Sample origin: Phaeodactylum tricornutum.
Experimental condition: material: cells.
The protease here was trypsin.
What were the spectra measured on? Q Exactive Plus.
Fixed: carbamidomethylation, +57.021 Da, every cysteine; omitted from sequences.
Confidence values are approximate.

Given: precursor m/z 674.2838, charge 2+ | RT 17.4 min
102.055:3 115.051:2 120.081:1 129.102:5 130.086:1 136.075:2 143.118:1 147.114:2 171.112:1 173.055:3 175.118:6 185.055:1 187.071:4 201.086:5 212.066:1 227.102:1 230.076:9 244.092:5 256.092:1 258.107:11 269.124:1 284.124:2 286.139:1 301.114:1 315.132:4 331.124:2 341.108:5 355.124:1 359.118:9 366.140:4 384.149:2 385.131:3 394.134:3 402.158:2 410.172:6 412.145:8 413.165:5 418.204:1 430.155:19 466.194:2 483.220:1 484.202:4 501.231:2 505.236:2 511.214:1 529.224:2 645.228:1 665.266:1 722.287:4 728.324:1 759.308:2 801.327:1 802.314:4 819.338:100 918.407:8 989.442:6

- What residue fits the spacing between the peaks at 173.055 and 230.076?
  The difference is 57.021, which corresponds to glycine (G), residue mass 57.021.

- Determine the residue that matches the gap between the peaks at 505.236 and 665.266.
  A difference of 160.030 is observed; it matches cysteine (C) with carbamidomethylation, residue mass 160.031.

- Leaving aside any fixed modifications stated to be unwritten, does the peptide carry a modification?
  No.

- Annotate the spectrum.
  175.12 [y_1], 418.20 [y_4], 505.24 [y_5], 665.27 [y_6], 722.29 [y_7], 819.34 [y_8], 410.17 [y_8 2+], 918.41 [y_9], 989.44 [y_10], 173.06 [b_2], 230.08 [b_3], 359.12 [b_4], 430.16 [b_5], 529.22 [b_6], 801.33 [y_8-H2O], 802.31 [y_8-NH3], 212.07 [b_3-H2O], 341.11 [b_4-H2O], 412.15 [b_5-H2O], 511.21 [b_6-H2O], 331.12 [a_4], 402.16 [a_5], 501.23 [a_6], 115.05 [internal GG], 143.12 [internal AV-CO], 171.11 [internal AV], 187.07 [internal GE], 201.09 [internal EA], 244.09 [internal GGE], 258.11 [internal GEA], 102.06 [imm E]

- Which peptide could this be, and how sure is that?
  DGGEAVPGCSGGER, probability 0.99